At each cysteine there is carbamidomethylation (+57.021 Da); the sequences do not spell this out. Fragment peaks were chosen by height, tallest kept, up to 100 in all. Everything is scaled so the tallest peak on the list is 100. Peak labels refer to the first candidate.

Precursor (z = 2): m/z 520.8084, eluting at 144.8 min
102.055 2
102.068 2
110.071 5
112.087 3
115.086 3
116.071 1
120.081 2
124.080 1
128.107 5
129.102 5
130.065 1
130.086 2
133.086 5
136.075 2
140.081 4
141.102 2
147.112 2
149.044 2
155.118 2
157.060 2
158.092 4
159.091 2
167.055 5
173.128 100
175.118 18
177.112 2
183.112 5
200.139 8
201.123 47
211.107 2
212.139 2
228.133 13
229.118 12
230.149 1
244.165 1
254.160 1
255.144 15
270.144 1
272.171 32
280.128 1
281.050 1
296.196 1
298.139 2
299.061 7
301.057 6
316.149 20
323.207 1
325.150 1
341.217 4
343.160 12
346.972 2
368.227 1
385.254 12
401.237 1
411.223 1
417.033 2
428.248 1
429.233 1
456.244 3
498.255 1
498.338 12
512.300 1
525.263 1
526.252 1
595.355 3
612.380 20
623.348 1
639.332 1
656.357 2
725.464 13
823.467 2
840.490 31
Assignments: y1 = 175.118, y2 = 272.171, y3 = 385.254, y4 = 498.338, y5 = 612.380, y6 = 725.464, y7 = 840.490, b2 = 201.123, b3 = 316.149, b4 = 429.233, b6 = 656.357, y1-NH3 = 158.092, y2-H2O = 254.160, y2-NH3 = 255.144, y3-NH3 = 368.227, y5-NH3 = 595.355, y7-NH3 = 823.467, b2-H2O = 183.112, b3-H2O = 298.139, b4-H2O = 411.223, b5-H2O = 525.263, b5-NH3 = 526.252, b6-NH3 = 639.332, a2 = 173.128, a4 = 401.237, internal LN-CO = 200.139, internal LN = 228.133, internal LD = 229.118, internal LNL = 341.217, internal DLN = 343.160, internal LDLN = 456.244, immonium R-NH3 = 112.087
ID: SLDLNLIPR
Probability: 0.99
Mods: none
Formula: C46H81N13O14
Precursor error: -0.3 ppm
Explained intensity: 81%
Bonds covered: 7 of 8
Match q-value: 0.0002
Protein match: Uncharacterized protein (Bm7614, A0A4E9F2F3)
Location: 10-18
Measured neutral mass: 1039.602 Da

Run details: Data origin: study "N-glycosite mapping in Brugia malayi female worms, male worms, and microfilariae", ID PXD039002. The material is from Brugia malayi. The sample: material: whole worms; time: adult male; treatment: PNGase F deglycosylation in 18O water; extract: total tryptic peptides (no enrichment). For digestion, trypsin was used. Instrument: Q Exactive.